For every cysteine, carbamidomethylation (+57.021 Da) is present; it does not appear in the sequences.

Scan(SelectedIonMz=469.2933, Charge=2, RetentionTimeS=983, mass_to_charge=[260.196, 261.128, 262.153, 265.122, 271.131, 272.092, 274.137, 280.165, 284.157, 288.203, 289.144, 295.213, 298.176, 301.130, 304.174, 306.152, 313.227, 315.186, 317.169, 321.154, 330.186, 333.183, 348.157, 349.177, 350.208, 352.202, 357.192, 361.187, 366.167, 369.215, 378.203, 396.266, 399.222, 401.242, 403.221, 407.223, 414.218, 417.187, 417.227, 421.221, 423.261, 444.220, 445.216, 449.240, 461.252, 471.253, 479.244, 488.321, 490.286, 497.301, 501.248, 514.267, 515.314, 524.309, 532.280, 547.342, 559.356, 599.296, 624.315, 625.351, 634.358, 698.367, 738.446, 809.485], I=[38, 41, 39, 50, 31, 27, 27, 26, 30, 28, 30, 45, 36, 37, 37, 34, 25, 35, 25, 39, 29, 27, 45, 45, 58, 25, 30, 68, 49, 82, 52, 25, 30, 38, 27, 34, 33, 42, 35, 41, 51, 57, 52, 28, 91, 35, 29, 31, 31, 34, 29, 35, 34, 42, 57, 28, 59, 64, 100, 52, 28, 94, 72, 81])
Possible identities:
1. KALTTYLK (almost certain, 99%)
PTMs: none | Calculated mass: 936.5644 Da | Mass error: +8.1 ppm | Explained intensity: 20% | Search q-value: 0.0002
Peak annotations: 260.196 [y_2]; 423.261 [y_3]; 524.309 [y_4]; 625.351 [y_5]; 738.446 [y_6]; 809.485 [y_7]; 313.227 [b_3]; 515.314 [b_5]; 304.174 [y_5-H2O^2+]; 295.213 [b_3-H2O]; 396.266 [b_4-H2O]; 497.301 [b_5-H2O]

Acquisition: Sample origin: Hordeum vulgare. Conditions of this sample: strain: Morex. The enzyme used for digestion was trypsin. Source instrument: maXis.